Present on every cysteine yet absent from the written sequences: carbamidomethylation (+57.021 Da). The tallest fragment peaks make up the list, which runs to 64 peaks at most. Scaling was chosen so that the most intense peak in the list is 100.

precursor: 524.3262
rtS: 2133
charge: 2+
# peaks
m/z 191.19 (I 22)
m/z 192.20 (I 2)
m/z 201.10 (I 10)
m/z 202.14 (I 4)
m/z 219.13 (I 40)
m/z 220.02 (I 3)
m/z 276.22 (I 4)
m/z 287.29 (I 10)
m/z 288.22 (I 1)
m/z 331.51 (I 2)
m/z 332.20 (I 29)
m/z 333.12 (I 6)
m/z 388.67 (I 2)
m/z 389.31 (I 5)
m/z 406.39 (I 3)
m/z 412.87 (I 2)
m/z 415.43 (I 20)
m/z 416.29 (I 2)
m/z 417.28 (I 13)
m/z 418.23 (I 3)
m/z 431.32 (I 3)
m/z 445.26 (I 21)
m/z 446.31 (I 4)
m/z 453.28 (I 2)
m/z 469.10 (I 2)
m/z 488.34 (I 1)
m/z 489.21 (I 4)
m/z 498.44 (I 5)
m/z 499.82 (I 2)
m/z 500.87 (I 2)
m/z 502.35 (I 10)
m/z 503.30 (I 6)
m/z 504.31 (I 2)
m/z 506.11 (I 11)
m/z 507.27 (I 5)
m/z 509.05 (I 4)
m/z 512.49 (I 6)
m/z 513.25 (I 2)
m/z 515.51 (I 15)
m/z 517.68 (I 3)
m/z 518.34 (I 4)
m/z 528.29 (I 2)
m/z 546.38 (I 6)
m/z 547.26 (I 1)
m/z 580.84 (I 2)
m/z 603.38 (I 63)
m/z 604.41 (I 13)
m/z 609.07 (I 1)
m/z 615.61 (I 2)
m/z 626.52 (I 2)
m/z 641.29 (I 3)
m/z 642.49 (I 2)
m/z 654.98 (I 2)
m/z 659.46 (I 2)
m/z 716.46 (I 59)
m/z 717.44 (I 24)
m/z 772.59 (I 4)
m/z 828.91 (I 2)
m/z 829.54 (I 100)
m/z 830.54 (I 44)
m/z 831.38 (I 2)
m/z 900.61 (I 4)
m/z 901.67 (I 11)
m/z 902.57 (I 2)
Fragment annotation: a2 191.19 | b2-18 201.10 | b2 219.13 | y2 276.22 | b3 332.20 | y3 389.31 | y7^2 415.43 | a4 417.28 | b4 445.26 | b4 iso1 446.31 | y4 502.35 | precursor-18^2 515.51 | a5 518.34 | b5 546.38 | b5 iso1 547.26 | y5 603.38 | y5 iso1 604.41 | b6 659.46 | y6 716.46 | y6 iso1 717.44 | b7 772.59 | y7 829.54 | y7 iso1 830.54 | y8 900.61 | b8 901.67 | b8 iso1 902.57
Top candidate: FALITLLEK
Estimated confidence: 0.99
Modified residues: none
Elemental formula: C51H86N10O13
Theoretical neutral mass: 1046.6376 Da
Error: +0.3 ppm
Matched intensity: 82%
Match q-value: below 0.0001

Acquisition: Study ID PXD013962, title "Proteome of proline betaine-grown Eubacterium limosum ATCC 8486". Species sampled: Eubacterium limosum. Sample conditions: strain: ATCC 8486; material: cells; medium: defined medium with 50 mM proline betaine; treatment: growth substrate proline betaine. Protein digestion was performed with trypsin. Measurements were performed with Orbitrap Fusion as the instrument. Fragments were measured at unit resolution, so match them within 0.5 m/z.